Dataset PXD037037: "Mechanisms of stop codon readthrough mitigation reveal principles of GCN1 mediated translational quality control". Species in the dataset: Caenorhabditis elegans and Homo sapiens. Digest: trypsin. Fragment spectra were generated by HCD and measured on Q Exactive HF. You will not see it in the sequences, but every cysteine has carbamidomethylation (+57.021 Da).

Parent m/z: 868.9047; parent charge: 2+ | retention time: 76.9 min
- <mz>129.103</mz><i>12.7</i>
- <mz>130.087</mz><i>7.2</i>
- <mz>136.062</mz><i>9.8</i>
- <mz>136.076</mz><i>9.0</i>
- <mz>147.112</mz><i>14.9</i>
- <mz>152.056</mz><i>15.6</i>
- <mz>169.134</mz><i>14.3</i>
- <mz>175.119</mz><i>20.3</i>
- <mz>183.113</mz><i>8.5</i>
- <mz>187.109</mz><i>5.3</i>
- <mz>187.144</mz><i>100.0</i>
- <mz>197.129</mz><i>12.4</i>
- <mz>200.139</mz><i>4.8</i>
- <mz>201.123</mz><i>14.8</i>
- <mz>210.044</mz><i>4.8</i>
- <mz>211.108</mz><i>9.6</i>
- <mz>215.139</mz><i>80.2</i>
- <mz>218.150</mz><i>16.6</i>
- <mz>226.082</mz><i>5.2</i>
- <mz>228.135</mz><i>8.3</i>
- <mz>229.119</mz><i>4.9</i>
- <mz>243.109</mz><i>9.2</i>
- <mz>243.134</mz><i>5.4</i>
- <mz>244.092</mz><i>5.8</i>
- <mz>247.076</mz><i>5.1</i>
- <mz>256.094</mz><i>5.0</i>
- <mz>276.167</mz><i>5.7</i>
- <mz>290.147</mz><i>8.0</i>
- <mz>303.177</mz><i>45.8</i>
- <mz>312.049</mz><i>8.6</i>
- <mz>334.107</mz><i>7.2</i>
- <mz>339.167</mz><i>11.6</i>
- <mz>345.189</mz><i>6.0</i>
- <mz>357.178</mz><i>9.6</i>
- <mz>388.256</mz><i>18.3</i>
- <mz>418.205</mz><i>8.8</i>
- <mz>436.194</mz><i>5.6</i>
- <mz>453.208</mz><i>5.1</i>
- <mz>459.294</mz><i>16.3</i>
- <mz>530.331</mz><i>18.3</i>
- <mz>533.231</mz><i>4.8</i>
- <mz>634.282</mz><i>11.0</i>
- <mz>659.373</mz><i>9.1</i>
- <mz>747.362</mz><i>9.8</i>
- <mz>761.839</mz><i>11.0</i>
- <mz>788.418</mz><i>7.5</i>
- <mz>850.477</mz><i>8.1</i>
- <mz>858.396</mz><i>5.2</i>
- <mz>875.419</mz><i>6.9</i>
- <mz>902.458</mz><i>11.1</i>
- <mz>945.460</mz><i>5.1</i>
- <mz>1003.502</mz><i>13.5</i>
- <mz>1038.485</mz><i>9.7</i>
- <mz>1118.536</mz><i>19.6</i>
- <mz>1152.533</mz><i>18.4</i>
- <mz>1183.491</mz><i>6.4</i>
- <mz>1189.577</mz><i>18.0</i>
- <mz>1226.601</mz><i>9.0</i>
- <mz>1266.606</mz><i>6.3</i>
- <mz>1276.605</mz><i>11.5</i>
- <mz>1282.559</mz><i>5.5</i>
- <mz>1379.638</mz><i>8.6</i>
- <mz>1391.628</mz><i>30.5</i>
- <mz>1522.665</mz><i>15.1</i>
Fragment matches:
147.112: y1
218.150: y2
388.256: y4
459.294: y5
530.331: y6
659.373: y7
788.418: y8
902.458: y9
1003.502: y10
1118.536: y11
1189.577: y12
1276.605: y13
1391.628: y14
1522.665: y15
761.839: y15++
215.139: b2
129.103: y1-H2O
130.087: y1-NH3
200.139: y2-H2O
201.123: y2-NH3
197.129: b2-H2O
187.144: a2
226.082: internal NE-H2O
244.092: internal NE
247.076: internal MN[Deamidated]
334.107: internal MN[Deamidated]S
ID: TLMN[Deamidated]SADTNEEAAGLAK (99%)
Mods: deamidation on N4
Formula: C70H117N19O30S
Explained intensity: 57%
Cleavages seen: 14 of 16
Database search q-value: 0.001